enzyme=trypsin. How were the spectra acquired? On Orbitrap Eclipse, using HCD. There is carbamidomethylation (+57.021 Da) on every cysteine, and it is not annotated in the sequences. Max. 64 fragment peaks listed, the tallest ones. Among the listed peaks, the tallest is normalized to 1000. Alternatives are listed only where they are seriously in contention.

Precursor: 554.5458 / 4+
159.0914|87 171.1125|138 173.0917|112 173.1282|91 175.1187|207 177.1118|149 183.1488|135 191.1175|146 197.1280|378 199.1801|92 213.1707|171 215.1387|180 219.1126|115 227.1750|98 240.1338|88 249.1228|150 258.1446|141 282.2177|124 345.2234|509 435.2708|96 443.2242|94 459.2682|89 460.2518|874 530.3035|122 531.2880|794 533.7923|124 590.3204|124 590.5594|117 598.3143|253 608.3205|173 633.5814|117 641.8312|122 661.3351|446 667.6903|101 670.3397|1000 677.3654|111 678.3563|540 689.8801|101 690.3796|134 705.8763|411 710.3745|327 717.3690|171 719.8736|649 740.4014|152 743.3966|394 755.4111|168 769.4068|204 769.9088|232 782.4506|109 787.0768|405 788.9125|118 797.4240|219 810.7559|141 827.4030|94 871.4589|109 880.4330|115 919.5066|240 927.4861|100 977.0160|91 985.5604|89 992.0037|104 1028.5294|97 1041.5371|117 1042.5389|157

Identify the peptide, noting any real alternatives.
AVVDQRLHFESGVVFAN[Deamidated]GIR (prob. 98%)

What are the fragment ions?
171.1125	b2
175.1187	y1
191.1175	int(FA-CO)
219.1126	int(FA)
345.2234	y3
443.2242	y4-NH3
460.2518	y4
531.2880	y5
533.7923	b9²⁺
598.3143	b10²⁺
641.8312	b11²⁺
661.3351	y6-NH3
670.3397	b12²⁺
678.3563	y6
719.8736	b13²⁺
769.4068	b14²⁺
769.9088	b14²⁺+i
782.4506	b7
919.5066	b8

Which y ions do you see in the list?
y1, y3, y4, y5 and y6.

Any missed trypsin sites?
The count is 1, after R6.

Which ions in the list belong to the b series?
b2, b7, b8, b9, b10, b11, b12, b13 and b14.

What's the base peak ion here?
Peak at m/z 670.3397, assigned b12²⁺: the first 12 residues (AVVDQRLHFESG), charge 2+.